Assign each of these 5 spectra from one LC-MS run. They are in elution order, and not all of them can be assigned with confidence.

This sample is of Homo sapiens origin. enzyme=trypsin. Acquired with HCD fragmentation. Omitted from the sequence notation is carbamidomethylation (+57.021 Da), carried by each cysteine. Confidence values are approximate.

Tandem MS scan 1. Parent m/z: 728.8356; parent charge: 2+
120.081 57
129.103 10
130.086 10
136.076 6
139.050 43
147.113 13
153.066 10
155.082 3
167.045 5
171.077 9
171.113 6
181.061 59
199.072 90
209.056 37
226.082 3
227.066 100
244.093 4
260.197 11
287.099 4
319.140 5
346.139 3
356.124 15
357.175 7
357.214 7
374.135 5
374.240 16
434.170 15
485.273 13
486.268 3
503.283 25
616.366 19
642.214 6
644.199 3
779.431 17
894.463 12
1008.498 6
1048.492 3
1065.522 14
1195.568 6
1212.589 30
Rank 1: [+42.0106]-DSFGNDYIENLK (near certain)
Formula: C64H93N15O24
Peak annotations: 147.113 (y1), 260.197 (y2), 374.240 (y3), 503.283 (y4), 616.366 (y5), 779.431 (y6), 894.463 (y7), 1008.498 (y8), 1065.522 (y9), 1212.589 (y10), 129.103 (y1-H2O), 130.086 (y1-NH3), 357.214 (y3-NH3), 485.273 (y4-H2O), 1048.492 (y9-NH3), 1195.568 (y10-NH3), 227.066 (b2-H2O), 374.135 (b3-H2O), 226.082 (int(EN-H2O)), 244.093 (int(EN)), 287.099 (int(GND)), 319.140 (int(FGN)), 357.175 (int(IEN)), 434.170 (int(FGND)), 120.081 (imm F), 136.076 (imm Y)

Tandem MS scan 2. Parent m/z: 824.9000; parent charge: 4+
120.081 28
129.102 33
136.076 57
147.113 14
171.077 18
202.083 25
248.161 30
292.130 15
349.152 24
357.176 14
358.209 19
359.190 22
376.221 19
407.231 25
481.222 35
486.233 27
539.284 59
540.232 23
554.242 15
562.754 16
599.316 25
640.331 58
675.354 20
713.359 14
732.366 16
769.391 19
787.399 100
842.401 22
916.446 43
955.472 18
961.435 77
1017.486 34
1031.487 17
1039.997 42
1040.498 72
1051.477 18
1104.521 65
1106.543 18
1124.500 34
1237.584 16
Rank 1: [+42.0106]-VGKDSFGNDYIENLKQNDISTEFTYQTK (very likely)
Formula: C145H218N36O52
Peak annotations: 147.113 (y1), 248.161 (y2), 376.221 (y3), 539.284 (y4), 640.331 (y5), 787.399 (y6), 916.446 (y7), 1017.486 (y8), 1104.521 (y9), 1040.498 (b18++), 129.102 (y1-H2O), 358.209 (y3-H2O), 359.190 (y3-NH3), 769.391 (y6-H2O), 554.242 (b10-H2O++), 1031.487 (b18-H2O++), 292.130 (int(YQ)), 357.176 (int(IEN)), 486.233 (int(KQND)), 120.081 (imm F), 136.076 (imm Y)

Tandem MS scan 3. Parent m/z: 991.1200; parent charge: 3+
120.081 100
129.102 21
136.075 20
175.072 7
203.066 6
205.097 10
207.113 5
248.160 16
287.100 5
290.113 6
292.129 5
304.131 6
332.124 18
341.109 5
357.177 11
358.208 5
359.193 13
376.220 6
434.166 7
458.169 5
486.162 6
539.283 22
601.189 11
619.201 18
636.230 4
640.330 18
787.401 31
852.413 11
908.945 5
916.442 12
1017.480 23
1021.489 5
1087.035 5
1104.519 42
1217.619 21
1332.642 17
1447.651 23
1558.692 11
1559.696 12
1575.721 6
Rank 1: DSFGNDYIENLKQN[+0.9840]DISTEFTYQTK (very likely)
Formula: C130H191N31O49
Peak annotations: 248.160 (y2), 376.220 (y3), 539.283 (y4), 640.330 (y5), 787.401 (y6), 916.442 (y7), 1017.480 (y8), 1104.519 (y9), 1217.619 (y10), 1332.642 (y11), 1447.651 (y12), 1575.721 (y13), 852.413 (y14++), 908.945 (y15++), 1087.035 (y18++), 203.066 (b2), 636.230 (b6), 129.102 (y1-H2O), 358.208 (y3-H2O), 359.193 (y3-NH3), 1558.692 (y13-NH3), 1021.489 (y17-H2O++), 332.124 (b3-H2O), 619.201 (b6-NH3), 175.072 (a2), 205.097 (int(FG)), 287.100 (int(GND)), 292.129 (int(YQ)), 357.177 (int(IEN)), 434.166 (int(FGND)), 120.081 (imm F), 136.075 (imm Y), 1559.696 (y13-NH3 iso1)

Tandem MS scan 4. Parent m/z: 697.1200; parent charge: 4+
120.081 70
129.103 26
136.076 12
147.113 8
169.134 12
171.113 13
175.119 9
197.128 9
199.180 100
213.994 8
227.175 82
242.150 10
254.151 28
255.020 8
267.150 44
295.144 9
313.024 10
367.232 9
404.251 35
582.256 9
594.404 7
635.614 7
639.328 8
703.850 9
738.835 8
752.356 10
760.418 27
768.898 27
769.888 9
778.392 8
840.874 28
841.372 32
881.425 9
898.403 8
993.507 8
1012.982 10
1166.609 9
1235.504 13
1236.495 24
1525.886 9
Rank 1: LILPVGPAGGN[+0.9840]QMLEQYDKLQDGSIK (toss-up); else LILPVGPAGGNQ[+0.9840]MLEQYDKLQDGSIK (long shot); else LILPVGPAGGNQMLEQYDKLQDGSIK with an M+1 precursor (long shot)
Peak annotations for the first candidate: 147.113 (y1), 404.251 (y4), 760.418 (y7), 1166.609 (y10), 768.898 (y13++), 1012.982 (y18++), 227.175 (b2), 129.103 (y1-H2O), 639.328 (y11-NH3++), 703.850 (y12-NH3++), 199.180 (a2), 169.134 (int(PV-CO)), 197.128 (int(PV)), 242.150 (int(LQ)), 254.151 (int(PVG)), 367.232 (int(LPVG)), 136.076 (imm Y)

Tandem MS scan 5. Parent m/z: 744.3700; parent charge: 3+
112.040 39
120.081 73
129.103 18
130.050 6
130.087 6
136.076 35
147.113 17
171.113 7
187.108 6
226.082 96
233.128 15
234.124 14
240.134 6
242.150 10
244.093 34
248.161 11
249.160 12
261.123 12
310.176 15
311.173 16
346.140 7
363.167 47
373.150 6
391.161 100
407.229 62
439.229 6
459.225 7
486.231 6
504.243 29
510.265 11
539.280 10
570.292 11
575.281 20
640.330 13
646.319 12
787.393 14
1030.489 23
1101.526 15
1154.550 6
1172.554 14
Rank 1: [+42.0106]-SNFIAAVSVQAAGTQSSYPYK (near certain)
Formula: C100H151N25O33
Peak annotations: 147.113 (y1), 310.176 (y2), 407.229 (y3), 570.292 (y4), 1030.489 (y9), 1101.526 (y10), 1172.554 (y11), 130.050 (b1), 244.093 (b2), 391.161 (b3), 504.243 (b4), 575.281 (b5), 646.319 (b6), 129.103 (y1-H2O), 130.087 (y1-NH3), 1154.550 (y11-H2O), 226.082 (b2-H2O), 373.150 (b3-H2O), 486.231 (b4-H2O), 363.167 (a3), 171.113 (int(AV)), 187.108 (int(VS)), 233.128 (int(YP-CO)), 242.150 (int(AAV)), 261.123 (int(YP)), 120.081 (imm F), 136.076 (imm Y)